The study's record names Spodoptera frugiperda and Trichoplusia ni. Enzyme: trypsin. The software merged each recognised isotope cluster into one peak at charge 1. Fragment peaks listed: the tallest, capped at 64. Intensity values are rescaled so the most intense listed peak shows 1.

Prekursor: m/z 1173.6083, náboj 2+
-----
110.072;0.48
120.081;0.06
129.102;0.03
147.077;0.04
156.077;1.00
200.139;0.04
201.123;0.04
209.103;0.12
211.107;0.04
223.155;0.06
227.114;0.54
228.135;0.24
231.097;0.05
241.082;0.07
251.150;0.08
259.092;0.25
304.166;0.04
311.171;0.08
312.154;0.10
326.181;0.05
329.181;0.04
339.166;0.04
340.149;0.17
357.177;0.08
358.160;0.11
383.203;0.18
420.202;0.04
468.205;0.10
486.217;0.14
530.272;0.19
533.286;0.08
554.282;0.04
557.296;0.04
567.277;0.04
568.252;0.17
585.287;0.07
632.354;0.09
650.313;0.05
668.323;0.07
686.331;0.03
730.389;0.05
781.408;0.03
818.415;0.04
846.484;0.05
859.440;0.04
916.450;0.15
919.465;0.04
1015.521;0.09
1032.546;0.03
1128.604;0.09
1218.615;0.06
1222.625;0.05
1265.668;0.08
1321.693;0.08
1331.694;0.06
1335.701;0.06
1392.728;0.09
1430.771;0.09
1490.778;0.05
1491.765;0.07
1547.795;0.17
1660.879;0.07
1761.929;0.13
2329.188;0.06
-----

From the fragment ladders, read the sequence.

Precursor m/z = 1173.6083, charge = 2+, neutral mass = 2345.202 Da.

y series, C-terminal end first, starting from the mass of water plus a proton (19.018):
y1 156.077: +137.059 = H
y2 227.114: +71.037 = A
y3 326.181: +99.067 = V
y4 383.203: +57.022 = G
y5 530.272: +147.069 = F
y7 730.389: +200.117 = maybe L/I + S, or T + V; order not shown
y? 916.450: +186.061 = maybe W, or A + D, or E + G; order not shown
y? 1015.521: +99.071 = V
y? 1128.604: +113.083 = L/I
y? 1265.668: +137.064 = H
y? 1490.778: +225.110 = maybe P + Q; order not shown
y? 1547.795: +57.017 = G
y? 1660.879: +113.084 = L/I
y? 1761.929: +101.050 = T
Taking the last y ion from MH+ leaves 584.28 = a stretch of undetermined residues

The b ions, taken from the N-terminus, build up from a proton (1.007):
b2 259.092: +258.085 = a gap consistent with E + E
b3 358.160: +99.068 = V
b4 486.217: +128.057 = Q
b5 585.287: +99.070 = V
b6 686.331: +101.044 = T
b? 1218.615: +532.284 = a stretch of undetermined residues
b? 1331.694: +113.079 = L/I
b? 1430.771: +99.077 = V

Reading, N- to C-terminus: (258.085 Da)VQVTLG(225.110 Da)HLV(186.061 Da)(200.117 Da)FGVAH (unresolved stretches are given as masses). Leu and Ile weigh the same, so both are written L.

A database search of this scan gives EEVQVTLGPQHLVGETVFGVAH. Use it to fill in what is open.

258.085 Da is EE, whose residues add up to 258.085.
225.110 Da is PQ, whose residues add up to 225.111.
186.061 Da is GE, whose residues add up to 186.064.
200.117 Da is TV, whose residues add up to 200.116.
Its calculated mass is 2345.202 Da, and the precursor gives 2345.202.

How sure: secure
Peak identities:
- immonium H, 110.072
- immonium F, 120.081
- y1, 156.077
- internal-VQ-CO, 200.139
- internal-VT, 201.123
- y2-H2O, 209.103
- internal-HL-CO, 223.155
- y2, 227.114
- internal-VQ, 228.135
- a2, 231.097
- b2-H2O, 241.082
- internal-HL, 251.150
- b2, 259.092
- internal-VFG, 304.166
- internal-QVT-H2O, 311.171
- y3, 326.181
- internal-QVT, 329.181
- internal-EVQ-H2O, 339.166
- b3-H2O, 340.149
- internal-EVQ, 357.177
- b3, 358.160
- y4, 383.203
- internal-GPQH, 420.202
- b4-H2O, 468.205
- b4, 486.217
- y5, 530.272
- a5, 557.296
- b5-H2O, 567.277
- b5, 585.287
- internal-PQHLVG, 632.354
- b6-H2O, 668.323
- b6, 686.331
- y7, 730.389
- b7-H2O, 781.408
- y9, 916.450
- y10, 1015.521
- y11, 1128.604
- b11, 1218.615
- y12, 1265.668
- b12, 1331.694
- b13, 1430.771
- y14, 1490.778
- y15, 1547.795
- y16, 1660.879
- y17, 1761.929